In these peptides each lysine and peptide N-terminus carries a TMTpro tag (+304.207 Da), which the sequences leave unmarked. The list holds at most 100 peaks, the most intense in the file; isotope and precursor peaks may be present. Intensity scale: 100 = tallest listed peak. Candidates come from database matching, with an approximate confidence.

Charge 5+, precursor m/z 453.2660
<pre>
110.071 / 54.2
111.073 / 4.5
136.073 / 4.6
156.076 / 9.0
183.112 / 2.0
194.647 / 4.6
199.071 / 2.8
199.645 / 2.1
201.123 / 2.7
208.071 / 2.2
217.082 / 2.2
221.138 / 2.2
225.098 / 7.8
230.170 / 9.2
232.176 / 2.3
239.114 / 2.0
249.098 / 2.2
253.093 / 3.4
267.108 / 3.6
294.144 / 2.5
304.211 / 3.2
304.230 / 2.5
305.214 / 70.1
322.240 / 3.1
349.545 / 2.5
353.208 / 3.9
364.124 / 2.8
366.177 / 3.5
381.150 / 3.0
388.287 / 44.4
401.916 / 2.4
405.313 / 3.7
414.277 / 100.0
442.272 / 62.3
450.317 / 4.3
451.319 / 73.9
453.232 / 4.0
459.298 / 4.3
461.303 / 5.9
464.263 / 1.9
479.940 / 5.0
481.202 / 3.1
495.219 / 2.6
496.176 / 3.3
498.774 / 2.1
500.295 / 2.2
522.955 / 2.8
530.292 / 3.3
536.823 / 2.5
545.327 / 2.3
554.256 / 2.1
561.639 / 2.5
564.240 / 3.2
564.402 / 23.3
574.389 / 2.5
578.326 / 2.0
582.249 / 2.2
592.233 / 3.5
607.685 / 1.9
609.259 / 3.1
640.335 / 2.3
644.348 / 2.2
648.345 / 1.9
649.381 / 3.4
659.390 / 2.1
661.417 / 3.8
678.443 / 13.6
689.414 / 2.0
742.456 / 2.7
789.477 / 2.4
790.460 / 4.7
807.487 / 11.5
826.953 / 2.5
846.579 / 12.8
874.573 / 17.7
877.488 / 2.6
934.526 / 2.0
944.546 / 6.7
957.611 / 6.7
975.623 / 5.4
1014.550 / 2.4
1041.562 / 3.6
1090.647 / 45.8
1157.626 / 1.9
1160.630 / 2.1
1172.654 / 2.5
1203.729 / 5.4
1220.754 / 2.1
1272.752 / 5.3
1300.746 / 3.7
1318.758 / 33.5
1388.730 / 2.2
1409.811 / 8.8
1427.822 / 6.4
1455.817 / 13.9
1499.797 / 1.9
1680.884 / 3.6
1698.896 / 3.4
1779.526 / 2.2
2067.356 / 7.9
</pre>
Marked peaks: 451.319 [y1], 564.402 [y2], 678.443 [y3], 807.487 [y4], 944.546 [y5], 530.292 [y6++], 1172.654 [y7], 644.348 [y8++], 1388.730 [y9], 607.685 [y10+++], 442.272 [b1], 874.573 [b2], 975.623 [b3], 1090.647 [b4], 1203.729 [b5], 401.916 [b5+++], 1318.758 [b6], 1455.817 [b7], 1698.896 [b9], 661.417 [y3-NH3], 789.477 [y4-H2O], 790.460 [y4-NH3], 464.263 [y5-NH3++], 1041.562 [y6-H2O], 957.611 [b3-H2O], 536.823 [b4-H2O++], 1300.746 [b6-H2O], 1680.884 [b9-H2O], 414.277 [a1], 846.579 [a2], 1427.822 [a7], 199.071 [internal TD-H2O], 217.082 [internal TD], 225.098 [internal N(deam)H-CO], 239.114 [internal HE-CO], 249.098 [internal HE-H2O], 253.093 [internal N(deam)H], 267.108 [internal HE], 366.177 [internal LN(deam)H], 381.150 [internal HEN], 481.202 [internal DLN(deam)H], 495.219 [internal LN(deam)HE], 496.176 [internal N(deam)HEN], 649.381 [internal KTD], 110.071 [immonium H], 305.214 [cleaved tag], 111.073 [immonium H isotope]
Best hit: HKTDLN(deam)HENLK (0.99)
Modifications: deamidation on N6
Precursor mass error: -0.6 ppm
Cleavages seen: 10 of 10
Organism: Mus musculus
Observed mass: 2261.294 Da
Order not fixed by the main ion series: none

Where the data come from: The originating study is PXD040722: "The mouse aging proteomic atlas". Sample species: Mus musculus. Experimental condition: strain: C57BL/6J; genotype: wild type; mixed in run: ages 6, 15, 24 and 30 months. The enzyme used for digestion was trypsin. The measurements were made on Orbitrap Fusion Lumos.